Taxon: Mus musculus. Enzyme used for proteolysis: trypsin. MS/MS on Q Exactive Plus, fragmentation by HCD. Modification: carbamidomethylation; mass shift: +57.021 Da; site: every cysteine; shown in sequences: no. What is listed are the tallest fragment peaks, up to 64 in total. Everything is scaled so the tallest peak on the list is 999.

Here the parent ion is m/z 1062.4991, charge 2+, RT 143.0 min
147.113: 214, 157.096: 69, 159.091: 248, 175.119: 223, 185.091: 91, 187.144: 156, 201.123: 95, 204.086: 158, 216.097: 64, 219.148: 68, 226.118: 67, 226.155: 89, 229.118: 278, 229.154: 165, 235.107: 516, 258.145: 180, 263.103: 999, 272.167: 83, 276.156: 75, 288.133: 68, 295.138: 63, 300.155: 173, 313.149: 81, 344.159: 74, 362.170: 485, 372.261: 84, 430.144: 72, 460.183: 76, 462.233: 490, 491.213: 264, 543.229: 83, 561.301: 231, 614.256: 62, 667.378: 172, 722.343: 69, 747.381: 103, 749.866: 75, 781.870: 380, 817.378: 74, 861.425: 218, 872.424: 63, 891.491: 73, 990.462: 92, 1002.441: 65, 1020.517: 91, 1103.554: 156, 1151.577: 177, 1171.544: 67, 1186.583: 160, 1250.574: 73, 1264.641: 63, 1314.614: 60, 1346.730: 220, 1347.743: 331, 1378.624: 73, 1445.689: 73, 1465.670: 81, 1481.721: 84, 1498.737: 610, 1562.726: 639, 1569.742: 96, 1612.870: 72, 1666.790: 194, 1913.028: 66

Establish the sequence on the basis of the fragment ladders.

Since the precursor at m/z 1062.4991 has charge 2+, its neutral mass is 2122.984 Da.

Reading the y ions from the C-terminus, with water plus a proton (19.018) as the start:
y1 147.113: +128.095 = K
y2 276.156: +129.043 = E
y3 462.233: +186.077 = W
y4 561.301: +99.068 = V
y5 747.381: +186.080 = W
y6 861.425: +114.044 = N
y7 990.462: +129.037 = E
y8 1103.554: +113.092 = L/I
y9 1250.574: +147.020 = M(+15.99)
y10 1378.624: +128.050 = Q
y11 1465.670: +87.046 = S
y12 1562.726: +97.056 = P
The gap from the last y ion to the whole peptide (MH+) is 561.26, which corresponds to a stretch that the mass alone does not identify

From a start of one proton (1.007), the b ions read from the N-terminal end:
b2 263.103: +262.096 = a mass that would fit D + F, or M + M
b3 362.170: +99.067 = V
b4 491.213: +129.043 = E

From b 491.213, y 1562.726 and the neutral mass: 71.06 = A

From these steps alone: {262.096}VEAPSQM(ox)LENWVWEK. Any L could be I.

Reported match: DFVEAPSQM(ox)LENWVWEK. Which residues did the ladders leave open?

262.096: DF, 262.095 by calculation
Calculated mass 2122.967 Da; observed 2122.984 Da.

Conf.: fairly confident
Interpreted peaks:
147.113	y1+
157.096	internal PS-CO
159.091	Imm-W
185.091	internal PS
201.123	internal VE-CO
216.097	internal SQ
229.118	internal VE
235.107	a2+
258.145	y2-H2O+
263.103	b2+
276.156	y2+
295.138	internal PSQ-H2O
300.155	internal VEA
313.149	internal PSQ
344.159	b3-H2O+
362.170	b3+
460.183	internal PSQM(ox)
462.233	y3+
491.213	b4+
561.301	y4+
747.381	y5+
749.866	y12-CH4SO++
781.870	y12++
817.378	y13++
861.425	y6+
990.462	y7+
1103.554	y8+
1186.583	y9-CH4SO+
1250.574	y9+
1378.624	y10+
1465.670	y11+
1498.737	y12-CH4SO+
1562.726	y12+